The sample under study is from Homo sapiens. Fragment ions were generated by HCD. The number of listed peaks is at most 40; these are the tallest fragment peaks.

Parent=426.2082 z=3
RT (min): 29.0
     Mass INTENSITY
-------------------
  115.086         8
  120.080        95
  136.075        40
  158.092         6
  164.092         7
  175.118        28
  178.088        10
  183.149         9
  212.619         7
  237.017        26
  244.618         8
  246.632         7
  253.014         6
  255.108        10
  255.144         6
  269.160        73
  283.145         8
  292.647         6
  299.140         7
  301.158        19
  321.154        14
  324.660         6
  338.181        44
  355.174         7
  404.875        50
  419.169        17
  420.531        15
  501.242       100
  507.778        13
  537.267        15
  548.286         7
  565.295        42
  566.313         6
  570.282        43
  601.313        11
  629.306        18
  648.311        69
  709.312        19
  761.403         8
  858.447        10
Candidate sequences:
1) M(ox)DRPIFYYR 99%
Mods: oxidation on M1
Source protein: N-acetylgalactosamine-6-sulfatase (GALNS, P34059)
Neutral mass: 1275.603 Da
Residues the ladder does not order: none
Matched peaks: 120.08 (immonium F), 136.08 (immonium Y), 158.09 (y1-NH3), 175.12 (y1), 321.15 (y2-NH3), 324.66 (y4(2+)), 338.18 (y2), 355.17 (b3-CH4SO), 404.88 (p-CH4SO(3+)), 419.17 (b3), 420.53 (p-NH3(3+)), 501.24 (y3), 507.78 (y7(2+)), 565.30 (y8(2+)), 601.31 (a5), 629.31 (b5), 648.31 (y4), 761.40 (y5), 858.45 (y6)